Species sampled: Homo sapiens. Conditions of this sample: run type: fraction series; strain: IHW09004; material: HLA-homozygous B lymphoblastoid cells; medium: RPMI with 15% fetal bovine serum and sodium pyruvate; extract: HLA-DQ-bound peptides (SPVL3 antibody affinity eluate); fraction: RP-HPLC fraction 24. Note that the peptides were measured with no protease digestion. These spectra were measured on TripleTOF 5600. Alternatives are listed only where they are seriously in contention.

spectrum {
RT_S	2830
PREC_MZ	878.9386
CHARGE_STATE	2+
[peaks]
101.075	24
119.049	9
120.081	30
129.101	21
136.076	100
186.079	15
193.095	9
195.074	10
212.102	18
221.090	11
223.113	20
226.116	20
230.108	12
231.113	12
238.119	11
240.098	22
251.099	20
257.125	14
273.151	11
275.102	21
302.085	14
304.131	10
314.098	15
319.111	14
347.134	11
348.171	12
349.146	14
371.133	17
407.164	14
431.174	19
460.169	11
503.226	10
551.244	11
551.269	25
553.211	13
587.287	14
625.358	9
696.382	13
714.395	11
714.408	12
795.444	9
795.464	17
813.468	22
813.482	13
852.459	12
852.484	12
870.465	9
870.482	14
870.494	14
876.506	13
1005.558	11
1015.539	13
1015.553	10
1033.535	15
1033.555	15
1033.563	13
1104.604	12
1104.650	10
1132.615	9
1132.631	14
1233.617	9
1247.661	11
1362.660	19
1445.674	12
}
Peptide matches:
- EPRFIAVGYVDDTQF (99%)
PTMs: none
Matched intensity: 34%
Cleavages seen: 7 of 14
Source protein: HLA class I histocompatibility antigen, A alpha chain (HLA-A, P04439)
Position in protein: 43-57
Organism: Homo sapiens
Residues the ladder does not order: E1-A6, T13-F15
Peak annotations:
714.40: b6
813.47: b7
870.48: b8
1033.56: b9
1132.62: b10
1247.66: b11
1362.66: b12
625.36: b5-18
696.38: b6-18
795.44: b7-18
852.48: b8-18
1015.54: b9-18
1445.67: b13-18
1005.56: a9
431.17: int(VDDT)
460.17: int(DDTQ)
120.08: immonium F
136.08: immonium Y